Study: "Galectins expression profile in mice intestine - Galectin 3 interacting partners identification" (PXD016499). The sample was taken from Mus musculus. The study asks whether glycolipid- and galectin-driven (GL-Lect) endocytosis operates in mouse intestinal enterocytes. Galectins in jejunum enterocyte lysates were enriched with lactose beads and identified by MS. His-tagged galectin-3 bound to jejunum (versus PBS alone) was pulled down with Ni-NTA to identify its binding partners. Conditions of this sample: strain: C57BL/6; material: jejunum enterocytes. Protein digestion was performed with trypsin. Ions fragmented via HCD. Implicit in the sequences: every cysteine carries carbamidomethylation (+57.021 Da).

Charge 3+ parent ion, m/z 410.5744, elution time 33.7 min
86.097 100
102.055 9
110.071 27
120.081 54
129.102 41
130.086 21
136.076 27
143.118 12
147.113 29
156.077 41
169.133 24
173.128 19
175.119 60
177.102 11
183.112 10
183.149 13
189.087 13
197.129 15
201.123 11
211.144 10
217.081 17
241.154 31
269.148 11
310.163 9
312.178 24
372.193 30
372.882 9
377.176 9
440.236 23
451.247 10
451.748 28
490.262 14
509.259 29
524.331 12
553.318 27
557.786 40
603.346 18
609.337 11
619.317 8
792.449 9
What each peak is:
mz,ion
175.119,y(1)
312.178,y(2)
524.331,y(4)
792.449,y(7)
372.882,y(10)+++
211.144,b(2)
609.337,b(6)
183.149,a(2)
86.097,L/I immonium
110.071,H immonium
Call: LPVQNGPIVHR
Estimated probability: 99%
Molecular formula: C55H92N18O14; Share of listed intensity explained: 30%; Bonds covered: 7 of 10; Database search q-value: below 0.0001; Protein match: Synaptojanin-2-binding protein (Synj2bp, Q9D6K5); Protein positions: 100-110; Protein's organism: Mus musculus; Neutral mass: 1228.701 Da; Stretches of unproven order: V3-Q4, N5-G6, I8-V9